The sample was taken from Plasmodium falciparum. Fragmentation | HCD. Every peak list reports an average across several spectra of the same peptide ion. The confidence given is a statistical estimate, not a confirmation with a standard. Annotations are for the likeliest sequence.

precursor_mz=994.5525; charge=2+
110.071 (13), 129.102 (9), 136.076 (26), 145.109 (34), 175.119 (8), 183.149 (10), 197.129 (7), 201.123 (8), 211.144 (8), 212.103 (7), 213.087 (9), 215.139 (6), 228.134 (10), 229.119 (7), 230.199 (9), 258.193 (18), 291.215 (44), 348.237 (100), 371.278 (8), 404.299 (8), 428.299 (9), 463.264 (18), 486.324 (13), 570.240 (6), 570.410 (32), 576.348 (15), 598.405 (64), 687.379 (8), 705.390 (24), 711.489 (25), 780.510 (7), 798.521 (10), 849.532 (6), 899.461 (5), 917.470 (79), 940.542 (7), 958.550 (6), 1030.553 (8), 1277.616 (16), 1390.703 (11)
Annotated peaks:
145.109 → cleaved tag
183.149 → internal IP-28
201.123 → internal LS
211.144 → internal IP
213.087 → internal PD
228.134 → internal LGG
229.119 → internal LD
230.199 → a1
258.193 → b1
291.215 → y1
348.237 → y2
371.278 → b2
428.299 → b3
463.264 → y3
570.240 → internal PDELD
570.410 → a5
576.348 → y4
598.405 → b5
687.379 → y5-18
705.390 → y5
711.489 → b6
780.510 → b7-18
798.521 → b7
899.461 → y7-18
917.470 → y7
940.542 → b8-18
958.550 → b8
1030.553 → y8
1277.616 → y10
1390.703 → y11
Rank 1: [iTRAQ4plex]-ILGGILSC[Carbamidomethyl]IPDELDGK[iTRAQ4plex]
Certainty: 0.99
Modifications: an iTRAQ 4-plex tag on the N-terminus, carbamidomethylation on C8 and an iTRAQ 4-plex tag on K16
Chemical formula: C82[13C]6H150N20[15N]2O27S
Cleavages seen: 13 of 15